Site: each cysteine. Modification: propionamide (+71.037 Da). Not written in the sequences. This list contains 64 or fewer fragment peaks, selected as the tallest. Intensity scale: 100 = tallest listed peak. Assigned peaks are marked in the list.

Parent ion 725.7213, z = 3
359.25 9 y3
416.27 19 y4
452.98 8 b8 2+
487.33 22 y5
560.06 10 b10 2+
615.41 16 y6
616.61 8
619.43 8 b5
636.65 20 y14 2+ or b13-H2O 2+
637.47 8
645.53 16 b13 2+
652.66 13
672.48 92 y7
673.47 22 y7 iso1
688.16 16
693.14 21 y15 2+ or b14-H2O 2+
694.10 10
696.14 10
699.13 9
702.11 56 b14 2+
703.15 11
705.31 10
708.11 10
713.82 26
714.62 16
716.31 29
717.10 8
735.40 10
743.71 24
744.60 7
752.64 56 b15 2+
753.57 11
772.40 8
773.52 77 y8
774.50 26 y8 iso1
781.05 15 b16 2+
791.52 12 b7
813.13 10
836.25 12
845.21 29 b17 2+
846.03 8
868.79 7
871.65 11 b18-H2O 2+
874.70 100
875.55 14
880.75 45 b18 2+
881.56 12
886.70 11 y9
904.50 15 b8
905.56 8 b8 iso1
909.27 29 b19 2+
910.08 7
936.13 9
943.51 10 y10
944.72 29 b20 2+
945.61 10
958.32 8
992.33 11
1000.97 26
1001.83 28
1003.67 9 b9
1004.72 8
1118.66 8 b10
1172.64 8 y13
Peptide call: NKYNVTAIVDGGGLTGQAGALR
Probability: 0.99
Modified residues: none | Chemical formula: C93H155N29O31 | Bond coverage: 14 of 21

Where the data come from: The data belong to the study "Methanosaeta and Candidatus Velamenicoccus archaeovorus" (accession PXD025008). Recorded for this sample: run type: fraction series; organism: Methanosaeta and Candidatus Velamenicoccus archaeovorus (enrichment culture); material: cells; medium: methanogenic medium with limonene as carbon source; fraction: gel slice 10. Enzyme: trypsin. Setup: LTQ Orbitrap Velos, CID. Fragment m/z values are accurate only to about 0.5.